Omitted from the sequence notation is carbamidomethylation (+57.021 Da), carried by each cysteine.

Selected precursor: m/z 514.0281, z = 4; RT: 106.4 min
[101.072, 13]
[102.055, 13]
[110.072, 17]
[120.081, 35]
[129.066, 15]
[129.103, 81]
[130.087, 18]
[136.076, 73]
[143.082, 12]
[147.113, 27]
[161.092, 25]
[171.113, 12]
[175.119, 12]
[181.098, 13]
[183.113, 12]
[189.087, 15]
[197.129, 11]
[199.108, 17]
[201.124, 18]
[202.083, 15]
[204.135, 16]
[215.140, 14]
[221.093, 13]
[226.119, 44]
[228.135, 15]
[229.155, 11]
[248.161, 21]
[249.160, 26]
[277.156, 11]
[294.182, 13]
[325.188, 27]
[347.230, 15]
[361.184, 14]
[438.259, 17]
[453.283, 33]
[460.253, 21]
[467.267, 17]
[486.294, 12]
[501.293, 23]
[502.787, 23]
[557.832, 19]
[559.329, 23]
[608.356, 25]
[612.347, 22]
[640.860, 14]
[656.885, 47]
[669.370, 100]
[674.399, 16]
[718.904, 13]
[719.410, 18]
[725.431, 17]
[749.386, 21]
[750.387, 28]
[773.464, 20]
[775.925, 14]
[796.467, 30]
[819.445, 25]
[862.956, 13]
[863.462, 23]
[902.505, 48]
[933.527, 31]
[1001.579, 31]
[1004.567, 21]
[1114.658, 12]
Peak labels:
147.113  y1 +K
248.161  y2 +T
347.230  y3 +V
612.347  y5 +HQ
725.431  y6 +I
796.467  y7 +A
933.527  y8 +H
467.267  y8 2+
1004.567  y9 +A
502.787  y9 2+
559.329  y10 2+ +L
640.860  y11 2+ +Y
669.370  y12 2+ +G
718.904  y13 2+ +V
775.925  y14 2+ +N
819.445  y15 2+ +S
862.956  y16 2+ +S
129.066  b2 +AG
228.135  b3 +V
129.103  y1-H2O
130.087  y1-NH3
101.072  a2
110.072  H immonium
136.076  Y immonium
719.410  y13 2+ 13C
863.462  y16 2+ 13C
Proposed sequence: AGVTSSNVGYLAHAIHQVTK 99%
PTMs: none
Elemental formula: C90H145N27O28
Monoisotopic mass: 2052.0752 Da
Mass error: +3.9 ppm
Share of listed intensity explained: 48%
Bonds covered: 17 of 19
Protein: Aspartate aminotransferase, mitochondrial (GOT2, P00505)
Species: Homo sapiens
Observed mass: 2052.083 Da
Apparently also in the isolation window: KVPQVSTPTLVEVSRNLGK [z=4] - y2 204.135, b4 453.283, y6 674.399, y7 773.464, y8 902.505, y9 1001.579, y10 1114.658

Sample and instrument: The sample material stems from Homo sapiens. Sample details: material: stimulated saliva; extract: LysC and trypsin digest; method: nano-LC C18 reversed phase, Q Exactive HF, top12 DDA HCD. Tandem mass spectra were obtained by HCD.